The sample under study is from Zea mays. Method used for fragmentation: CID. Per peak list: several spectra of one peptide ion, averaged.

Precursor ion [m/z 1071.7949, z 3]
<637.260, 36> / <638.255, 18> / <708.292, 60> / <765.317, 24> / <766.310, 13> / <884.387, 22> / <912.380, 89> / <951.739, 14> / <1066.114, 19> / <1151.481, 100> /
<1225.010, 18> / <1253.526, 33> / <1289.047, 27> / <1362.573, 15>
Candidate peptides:
* TMEQFAGFPASDDGEGPSSDFHVDSEGLQR	60%
Ions assigned:
- b5, 637.260
- b5 isotope, 638.255
- b6, 708.292
- b7, 765.317
- b7 isotope, 766.310
- a8, 884.387
- b8, 912.380
- precursor-NH3+++, 1066.114
- y22++, 1151.481
- y23++, 1225.010
- y24++, 1253.526
- y25++, 1289.047
- y26++, 1362.573